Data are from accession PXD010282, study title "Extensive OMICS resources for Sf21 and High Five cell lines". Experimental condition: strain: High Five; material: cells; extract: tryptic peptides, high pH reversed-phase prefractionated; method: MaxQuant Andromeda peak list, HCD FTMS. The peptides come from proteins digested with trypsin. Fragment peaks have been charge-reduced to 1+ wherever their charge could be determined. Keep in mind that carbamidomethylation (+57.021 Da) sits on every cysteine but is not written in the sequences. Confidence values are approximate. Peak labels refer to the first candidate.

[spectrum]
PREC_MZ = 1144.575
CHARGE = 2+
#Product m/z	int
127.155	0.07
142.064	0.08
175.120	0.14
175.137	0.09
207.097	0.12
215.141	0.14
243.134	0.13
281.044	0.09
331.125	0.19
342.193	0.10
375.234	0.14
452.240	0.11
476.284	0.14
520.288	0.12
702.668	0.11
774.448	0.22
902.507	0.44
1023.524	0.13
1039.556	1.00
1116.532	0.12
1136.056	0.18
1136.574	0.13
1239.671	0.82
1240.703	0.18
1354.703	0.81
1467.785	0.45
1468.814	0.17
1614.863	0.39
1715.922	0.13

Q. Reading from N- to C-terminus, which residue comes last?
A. R (arginine).

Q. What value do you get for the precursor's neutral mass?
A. It comes to 2287.135 Da, via (m/z − 1.00728) × 2.

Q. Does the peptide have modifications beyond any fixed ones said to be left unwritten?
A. No modifications to list.

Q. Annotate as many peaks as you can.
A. 175.12 (y1); 215.14 (a2); 243.13 (b2); 331.13 (TND internal); 375.23 (y3); 476.28 (y4); 774.45 (y7); 902.51 (y8); 1023.52 (y18(2+)); 1039.56 (y9); 1136.06 (parent-NH3(2+)); 1239.67 (y11); 1354.70 (y12); 1467.79 (y13); 1614.86 (y14); 1715.92 (y15)

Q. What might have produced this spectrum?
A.
- IETNDTFLDSIHQNAITSIR, 99%

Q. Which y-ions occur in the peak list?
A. y1, y3, y4, y7, y8, y9, y11, y12, y13, y14, y15 and y18.

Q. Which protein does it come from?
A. Actin-related protein 2/3 complex subunit (LOC113498046, A0A7E5VZM9, Trichoplusia ni), residues 316 to 335; the same sequence is also encoded elsewhere (other genes: 1).

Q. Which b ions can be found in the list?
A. b2.

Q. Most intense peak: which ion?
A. The ion y9 gives the peak at m/z 1039.556; it corresponds to the last 9 residues (HQNAITSIR), charge 1+.